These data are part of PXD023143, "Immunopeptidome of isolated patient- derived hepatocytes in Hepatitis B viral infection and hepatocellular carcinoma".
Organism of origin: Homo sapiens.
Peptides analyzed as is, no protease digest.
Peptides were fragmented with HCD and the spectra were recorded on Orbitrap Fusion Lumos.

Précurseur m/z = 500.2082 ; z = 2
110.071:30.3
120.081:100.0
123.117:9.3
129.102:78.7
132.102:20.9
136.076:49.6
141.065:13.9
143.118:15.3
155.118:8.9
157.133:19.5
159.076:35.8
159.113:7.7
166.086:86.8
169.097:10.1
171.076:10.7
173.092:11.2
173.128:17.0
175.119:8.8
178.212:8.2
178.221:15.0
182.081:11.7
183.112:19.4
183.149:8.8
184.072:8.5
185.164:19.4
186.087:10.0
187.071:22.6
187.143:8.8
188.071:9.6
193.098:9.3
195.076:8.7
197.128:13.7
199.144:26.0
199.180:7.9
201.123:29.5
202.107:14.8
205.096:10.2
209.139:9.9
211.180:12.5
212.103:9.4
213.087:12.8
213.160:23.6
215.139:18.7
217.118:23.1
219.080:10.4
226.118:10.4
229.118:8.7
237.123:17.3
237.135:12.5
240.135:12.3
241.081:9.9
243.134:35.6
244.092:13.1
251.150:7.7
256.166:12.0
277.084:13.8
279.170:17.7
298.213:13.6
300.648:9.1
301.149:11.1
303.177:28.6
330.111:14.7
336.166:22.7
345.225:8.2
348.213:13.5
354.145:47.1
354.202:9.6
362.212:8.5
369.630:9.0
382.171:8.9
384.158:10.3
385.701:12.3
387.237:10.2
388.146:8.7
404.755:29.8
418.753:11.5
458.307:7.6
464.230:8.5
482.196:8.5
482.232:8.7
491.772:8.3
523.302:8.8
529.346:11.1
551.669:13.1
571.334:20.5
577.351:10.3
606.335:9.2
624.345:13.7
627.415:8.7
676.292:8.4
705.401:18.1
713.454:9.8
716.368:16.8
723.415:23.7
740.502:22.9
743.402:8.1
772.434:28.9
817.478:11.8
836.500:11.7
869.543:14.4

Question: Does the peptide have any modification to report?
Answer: Yep: oxidation on M7.

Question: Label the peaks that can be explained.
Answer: [(120.081, "Imm-F"), (159.076, "a2"), (166.086, "y1"), (187.071, "b2"), (237.123, "y2"), (384.158, "y3"), (388.146, "b4")]

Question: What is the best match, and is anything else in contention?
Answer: GENSVEM(ox)AF, near certain, 99%